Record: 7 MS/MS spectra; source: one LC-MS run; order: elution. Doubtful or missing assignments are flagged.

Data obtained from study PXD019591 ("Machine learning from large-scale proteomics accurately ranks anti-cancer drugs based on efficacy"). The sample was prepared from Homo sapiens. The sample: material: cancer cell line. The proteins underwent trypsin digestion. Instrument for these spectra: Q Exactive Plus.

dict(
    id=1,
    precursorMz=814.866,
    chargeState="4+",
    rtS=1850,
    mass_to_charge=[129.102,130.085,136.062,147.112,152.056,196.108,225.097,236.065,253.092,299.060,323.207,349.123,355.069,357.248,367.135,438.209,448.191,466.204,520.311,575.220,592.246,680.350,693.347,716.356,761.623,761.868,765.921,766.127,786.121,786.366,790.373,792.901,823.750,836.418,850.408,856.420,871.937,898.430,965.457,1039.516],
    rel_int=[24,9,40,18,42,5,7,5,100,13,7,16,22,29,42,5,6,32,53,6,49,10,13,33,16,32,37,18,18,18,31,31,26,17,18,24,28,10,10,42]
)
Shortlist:
* DHNVGS(+79.97)PPKS(+79.97)PTHASPQHTQTEKDYPLK (fairly confident)
Modified residues: phosphorylation on S6 and phosphorylation on S10
Theoretical neutral mass: 3255.4387 Da
Backbone bonds with an ion: 12 of 27
Source protein: Bridge-like lipid transfer protein family member 3B (BLTP3B, A0JNW5)
Position in protein: 409-436
Organism: Homo sapiens
Precursor neutral mass: 3255.435 Da
Explained peaks:
  253.092 b2
  520.311 y4
  592.246 b6-H3PO4
  1039.516 y18²⁺
  367.135 b3
  466.204 b4
  792.901 y13²⁺
  790.373 precursor-H3PO4⁴⁺
  357.248 y3
  871.937 y15²⁺
  129.102 y1-H2O
  856.420 y22³⁺
  147.112 y1
  836.418 y14²⁺
  349.123 b3-H2O
  693.347 y18³⁺
  680.350 y11²⁺
  130.085 y1-NH3
  323.207 internal-PPK
  225.097 a2
  448.191 b4-H2O
  438.209 a4

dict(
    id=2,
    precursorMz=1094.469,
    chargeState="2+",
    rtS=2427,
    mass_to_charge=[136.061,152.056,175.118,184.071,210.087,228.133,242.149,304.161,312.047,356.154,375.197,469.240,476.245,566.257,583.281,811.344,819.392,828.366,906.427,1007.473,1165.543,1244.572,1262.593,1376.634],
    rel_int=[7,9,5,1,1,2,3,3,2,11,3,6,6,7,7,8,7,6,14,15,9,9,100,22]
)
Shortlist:
* S(+79.97)TGQLNMNPGTTSGNTATAER (tentative)
* ST(+79.97)GQLNMNPGTTSGNTATAER (tentative)
Source protein: Protein furry homolog (FRY, Q5TBA9)
Position in protein: 1955-1975
Organism: Homo sapiens
Precursor neutral mass: 2186.923 Da
Explained peaks under the best match:
  1262.593 y13
  1376.634 y14
  1007.473 y10
  906.427 y9
  356.154 b4-H3PO4
  1165.543 y12
  1244.572 y13-H2O
  819.392 y8
  469.240 b5-H3PO4
  828.366 b8-H3PO4
  476.245 y4
  175.118 y1
  375.197 y3
  242.149 internal-QL
  304.161 y2
  228.133 internal-LN

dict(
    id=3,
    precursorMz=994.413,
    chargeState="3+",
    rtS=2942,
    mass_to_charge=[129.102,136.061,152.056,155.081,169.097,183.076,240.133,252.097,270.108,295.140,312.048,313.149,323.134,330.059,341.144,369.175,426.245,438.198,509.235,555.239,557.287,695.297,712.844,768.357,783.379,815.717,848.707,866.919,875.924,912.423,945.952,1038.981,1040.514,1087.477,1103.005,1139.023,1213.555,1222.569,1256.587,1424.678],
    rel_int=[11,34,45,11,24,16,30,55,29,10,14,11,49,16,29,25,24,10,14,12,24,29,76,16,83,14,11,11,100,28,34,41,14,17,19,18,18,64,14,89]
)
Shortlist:
* (+42.01)-SAS(+79.97)APAAEGEGT(+79.97)PTQPASEKEPEMPGPR (tentative)
* (+42.01)-S(+79.97)ASAPAAEGEGT(+79.97)PTQPASEKEPEMPGPR (tentative)
Source protein: Protein DEK (DEK, P35659)
Position in protein: 2-29
Organism: Homo sapiens
Precursor neutral mass: 2980.217 Da
Explained peaks under the best match:
  875.924 y16²⁺
  1424.678 y13
  783.379 y7
  712.844 y13²⁺
  1038.981 y20-H3PO4²⁺
  945.952 y18-H3PO4²⁺
  240.133 internal-APA
  341.144 b4-H3PO4
  270.108 b3-H3PO4
  912.423 y8
  369.175 internal-PAAE
  169.097 internal-AP
  426.245 y4
  557.287 y5
  1139.023 y22-H3PO4²⁺
  768.357 y14-NH3²⁺
  183.076 b2-H2O
  509.235 b6-H3PO4
  1040.514 y9
  1256.587 y11
  555.239 internal-PAAEGE
  866.919 y16-H2O²⁺
  155.081 internal-PG
  438.198 b5-H3PO4

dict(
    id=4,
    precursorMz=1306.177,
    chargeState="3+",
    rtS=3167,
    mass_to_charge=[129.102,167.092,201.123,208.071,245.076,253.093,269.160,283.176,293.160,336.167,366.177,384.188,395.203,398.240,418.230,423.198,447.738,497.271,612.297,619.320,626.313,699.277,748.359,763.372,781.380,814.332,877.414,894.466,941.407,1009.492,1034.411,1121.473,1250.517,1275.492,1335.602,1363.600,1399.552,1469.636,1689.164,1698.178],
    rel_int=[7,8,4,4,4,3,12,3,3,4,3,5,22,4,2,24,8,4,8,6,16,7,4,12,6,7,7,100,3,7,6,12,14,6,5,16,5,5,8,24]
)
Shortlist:
* DLGHPVEEEDELES(+79.97)GDQEDEDDESEDPGKDLDHI (leaning)
* DLGHPVEEEDELESGDQEDEDDES(+79.97)EDPGKDLDHI (doubtful)
Source protein: General vesicular transport factor p115 (USO1, O60763)
Position in protein: 929-962
Organism: Homo sapiens
Precursor neutral mass: 3915.509 Da
Explained peaks under the best match:
  894.466 y8
  423.198 b4
  395.203 a4
  1363.600 b12
  626.313 internal-PGKDLD
  1250.517 b11
  269.160 y2
  1121.473 b10
  447.738 y8²⁺
  612.297 y5
  699.277 internal-PVEEED
  1009.492 y9
  1034.411 y18-H2O²⁺
  619.320 b6
  1469.636 y13
  1335.602 a12
  384.188 y3
  245.076 internal-ED
  497.271 y4
  748.359 b7
  201.123 a2
  253.093 internal-DH
  283.176 internal-PGK
  366.177 y3-H2O

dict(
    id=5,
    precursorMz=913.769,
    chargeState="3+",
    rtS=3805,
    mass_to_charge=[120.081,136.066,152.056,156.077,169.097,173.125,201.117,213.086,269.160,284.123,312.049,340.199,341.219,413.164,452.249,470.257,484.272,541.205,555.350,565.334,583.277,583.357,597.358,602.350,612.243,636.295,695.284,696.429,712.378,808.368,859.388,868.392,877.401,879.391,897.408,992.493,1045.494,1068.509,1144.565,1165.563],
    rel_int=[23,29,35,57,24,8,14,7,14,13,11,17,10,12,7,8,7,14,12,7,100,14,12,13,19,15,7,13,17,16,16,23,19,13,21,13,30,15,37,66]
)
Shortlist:
* EATEPPPSQEGPSPAVPSIY(+79.97)ATLAIH (tentative)
Precursor neutral mass: 2738.285 Da
Explained peaks:
  1165.563 y10
  156.077 y1
  868.392 y7
  612.243 internal-PSIY(+79.97)A
  340.199 y3
  636.295 internal-PPPSQE
  1068.509 y9
  541.205 internal-PSIY(+79.97)
  269.160 y2
  284.123 b3-H2O
  413.164 b4-H2O
  565.334 internal-PAVPSI
  452.249 internal-PSPAV

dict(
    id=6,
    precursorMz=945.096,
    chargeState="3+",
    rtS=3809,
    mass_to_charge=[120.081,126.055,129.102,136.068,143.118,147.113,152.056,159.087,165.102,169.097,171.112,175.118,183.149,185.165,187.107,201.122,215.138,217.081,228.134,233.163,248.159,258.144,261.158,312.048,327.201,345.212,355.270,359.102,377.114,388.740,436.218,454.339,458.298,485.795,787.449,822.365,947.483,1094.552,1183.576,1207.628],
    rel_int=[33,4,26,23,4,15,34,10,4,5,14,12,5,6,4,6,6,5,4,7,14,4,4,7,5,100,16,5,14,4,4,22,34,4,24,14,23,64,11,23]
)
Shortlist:
* KIIVTDS(+79.97)DDDDDDVIFC(+57.02)SEILPTK (tentative)
* KIIVT(+79.97)DSDDDDDDVIFC(+57.02)SEILPTK (doubtful)
Source protein: Transcriptional regulator Kaiso (ZBTB33, Q86T24)
Position in protein: 182-205
Organism: Homo sapiens
Precursor neutral mass: 2832.266 Da
Explained peaks under the best match:
  345.212 y3
  1094.552 y9
  458.298 y4
  120.081 Imm-F
  129.102 y1-H2O
  787.449 y7
  947.483 y8
  1207.628 y10
  454.339 b4
  355.270 b3
  147.113 y1
  377.114 internal-C(+57.02)SE
  248.159 y2
  233.163 internal-IF-CO
  201.122 internal-VT
  327.201 y3-H2O
  217.081 internal-TD
  359.102 internal-C(+57.02)SE-H2O
  261.158 internal-IF

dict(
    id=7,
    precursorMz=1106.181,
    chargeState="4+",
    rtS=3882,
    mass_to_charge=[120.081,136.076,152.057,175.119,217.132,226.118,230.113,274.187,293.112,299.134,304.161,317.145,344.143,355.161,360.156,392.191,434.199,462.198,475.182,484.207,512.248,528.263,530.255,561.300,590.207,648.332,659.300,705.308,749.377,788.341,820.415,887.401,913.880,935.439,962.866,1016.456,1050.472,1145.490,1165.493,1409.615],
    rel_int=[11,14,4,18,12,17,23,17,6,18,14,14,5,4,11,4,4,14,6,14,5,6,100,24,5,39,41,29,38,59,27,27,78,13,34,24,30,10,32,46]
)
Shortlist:
* TQSYPTDWS(+79.97)DDESNNPFSSTDANGDSNPFDDDATSGTEVR (doubtful)
* TQSYPTDWSDDES(+79.97)NNPFSSTDANGDSNPFDDDATSGTEVR (doubtful)
* TQSYPTDWSDDESNNPFS(+79.97)STDANGDSNPFDDDATSGTEVR (doubtful)
* TQSYPTDWSDDESNNPFSS(+79.97)TDANGDSNPFDDDATSGTEVR (doubtful)
Precursor neutral mass: 4420.695 Da
Explained peaks under the best match:
  1409.615 y13
  648.332 y6
  749.377 y7
  1165.493 y11
  1050.472 y10
  705.308 y13²⁺
  820.415 y8
  561.300 y5
  230.113 b2
  175.119 y1
  299.134 b3-H2O
  274.187 y2
  317.145 b3
  136.076 Imm-Y
  462.198 b4-H2O
  935.439 y9
  360.156 internal-PFD
  120.081 Imm-F
  475.182 internal-PFDD
  590.207 internal-PFDDD